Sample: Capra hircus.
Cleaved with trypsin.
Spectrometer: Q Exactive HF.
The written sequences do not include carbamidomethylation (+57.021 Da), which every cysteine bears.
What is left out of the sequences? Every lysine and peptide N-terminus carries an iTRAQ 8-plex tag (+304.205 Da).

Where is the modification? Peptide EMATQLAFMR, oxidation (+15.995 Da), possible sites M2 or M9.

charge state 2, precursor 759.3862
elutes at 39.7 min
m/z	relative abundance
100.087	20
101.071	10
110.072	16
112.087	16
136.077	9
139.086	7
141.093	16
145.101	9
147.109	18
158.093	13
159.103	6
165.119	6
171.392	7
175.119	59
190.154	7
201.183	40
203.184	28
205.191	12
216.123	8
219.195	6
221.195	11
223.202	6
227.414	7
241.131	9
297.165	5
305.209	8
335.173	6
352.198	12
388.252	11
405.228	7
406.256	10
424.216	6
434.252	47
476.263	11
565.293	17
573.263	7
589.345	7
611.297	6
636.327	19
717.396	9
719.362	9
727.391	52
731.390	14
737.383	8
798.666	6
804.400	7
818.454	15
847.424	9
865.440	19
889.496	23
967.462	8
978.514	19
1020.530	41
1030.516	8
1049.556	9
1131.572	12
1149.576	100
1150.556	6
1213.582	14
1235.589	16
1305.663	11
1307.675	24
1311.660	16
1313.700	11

Evidence: b3 at 636.327, b5 at 865.440 and b6 at 978.514. Fits M9. Does not fit M2. The site of modification is M9; the peptide is EMATQLAFM[Oxidation]R.

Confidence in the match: 99%
Peak identities: 175.119 y1, 727.391 parent-64(2+), 434.252 b1, 1020.530 y9-64, 865.440 b5, 978.514 b6, 636.327 b3, 565.293 b2, 112.087 imm(R-17), 818.454 y7-64, 158.093 y1-17, 476.263 y4-64, 406.256 a1, 101.071 imm(Q), 719.362 b4-18, 1049.556 b7, 847.424 b5-18, 737.383 b4, 305.209 intact tag, 589.345 y5-64